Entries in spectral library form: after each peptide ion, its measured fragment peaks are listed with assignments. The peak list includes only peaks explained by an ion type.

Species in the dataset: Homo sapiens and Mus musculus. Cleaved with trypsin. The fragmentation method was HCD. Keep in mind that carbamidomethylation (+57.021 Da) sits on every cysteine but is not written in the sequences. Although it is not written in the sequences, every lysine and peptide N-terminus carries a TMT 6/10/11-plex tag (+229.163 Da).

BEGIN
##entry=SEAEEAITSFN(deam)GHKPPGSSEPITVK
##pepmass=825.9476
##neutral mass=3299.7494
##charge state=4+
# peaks
mz 110.071 abund 96 = imm. H
mz 120.080 abund 59 = imm. F
mz 183.149 abund 177 = int(PI-CO)
mz 211.144 abund 75 = int(PI)
mz 230.170 abund 1000 = intact tag
mz 312.192 abund 51 = int(PIT)
mz 376.275 abund 566 = y1
mz 393.768 abund 87 = y5 2+
mz 446.244 abund 109 = b2
mz 475.344 abund 284 = y2
mz 517.282 abund 127 = b3
mz 552.345 abund 153 = int(GHK)
mz 555.240 abund 197 = int(PPGSSE)
mz 576.391 abund 837 = y3
mz 622.357 abund 51 = y10 2+
mz 646.323 abund 257 = b4
mz 654.337 abund 80 = b14 3+
mz 654.673 abund 109 = b14 3+ 13C
mz 667.371 abund 86 = int(N(deam)GHK)
mz 670.884 abund 404 = y11 2+
mz 689.475 abund 166 = y4
mz 747.373 abund 57 = a5
mz 775.366 abund 538 = b5
mz 786.527 abund 649 = y5
mz 802.378 abund 56 = b13 2+
mz 818.407 abund 73 = a6
mz 839.081 abund 86 = b20 3+
mz 846.402 abund 790 = b6
mz 849.511 abund 157 = y12 2+
mz 871.440 abund 53 = b21 3+
mz 946.553 abund 87 = y14 2+
mz 959.487 abund 276 = b7
mz 981.002 abund 337 = b14 2+
mz 1004.066 abund 67 = y15 2+
mz 1060.534 abund 77 = b8
mz 1121.109 abund 55 = y17 2+
mz 1129.556 abund 63 = b9-H2O
mz 1146.646 abund 61 = y9
mz 1243.699 abund 83 = y10
mz 1340.756 abund 253 = y11
mz 1409.656 abund 101 = b11
mz 1466.676 abund 67 = b12
END
Probability: 0.98

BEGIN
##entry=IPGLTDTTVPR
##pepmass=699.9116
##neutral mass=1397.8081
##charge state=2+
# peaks
mz 155.081 abund 33 = int(PG)
mz 158.092 abund 15 = y1-NH3
mz 175.118 abund 49 = y1
mz 230.170 abund 1000 = intact tag
mz 255.145 abund 145 = y2-NH3
mz 268.165 abund 28 = int(PGL)
mz 272.171 abund 141 = y2
mz 315.259 abund 591 = a1
mz 343.254 abund 589 = b1
mz 369.213 abund 22 = int(PGLT)
mz 371.240 abund 28 = y3
mz 472.287 abund 27 = y4
mz 484.240 abund 63 = int(PGLTD)
mz 497.327 abund 26 = b3
mz 528.788 abund 28 = y10 2+
mz 555.325 abund 16 = y5-H2O
mz 573.335 abund 361 = y5
mz 610.412 abund 53 = b4
mz 688.361 abund 28 = y6
mz 690.903 abund 15 = precursor-H2O 2+
mz 711.459 abund 17 = b5
mz 789.408 abund 45 = y7
mz 826.485 abund 79 = b6
mz 902.490 abund 17 = y8
mz 927.532 abund 15 = b7
mz 959.512 abund 61 = y9
mz 1010.569 abund 26 = b8-H2O
mz 1028.580 abund 43 = b8
mz 1038.554 abund 38 = y10-H2O
mz 1056.565 abund 843 = y10
mz 1127.645 abund 20 = b9
END
Probability: 0.99

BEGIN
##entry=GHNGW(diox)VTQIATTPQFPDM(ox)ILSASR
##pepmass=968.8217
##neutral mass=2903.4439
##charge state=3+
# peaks
mz 110.071 abund 185 = imm. H
mz 175.118 abund 164 = y1
mz 230.169 abund 1000 = intact tag
mz 287.191 abund 231 = b1
mz 298.160 abund 316 = b4 2+
mz 333.188 abund 142 = y3
mz 373.188 abund 145 = int(PQF)
mz 396.254 abund 203 = a2
mz 398.188 abund 225 = b5-H2O 2+
mz 407.192 abund 280 = b5 2+
mz 420.217 abund 145 = y4
mz 424.249 abund 637 = b2
mz 489.236 abund 176 = int(DM(ox)IL)
mz 498.245 abund 152 = b7-H2O 2+
mz 498.741 abund 375 = b7-NH3 2+
mz 516.268 abund 133 = y5-NH3
mz 533.303 abund 194 = y5
mz 562.772 abund 311 = b8-NH3 2+
mz 571.275 abund 192 = b8 2+
mz 595.315 abund 186 = b4
mz 729.420 abund 607 = y7-CH4SO
mz 793.418 abund 192 = y7
mz 912.450 abund 155 = b6
mz 941.500 abund 685 = y9-CH4SO
mz 1005.503 abund 215 = y9
mz 1313.676 abund 930 = y12-CH4SO
mz 1314.679 abund 968 = y12-CH4SO 13C
mz 1377.686 abund 170 = y12
mz 1378.678 abund 259 = y12 13C
mz 1586.810 abund 164 = y15-CH4SO
END
Probability: 0.90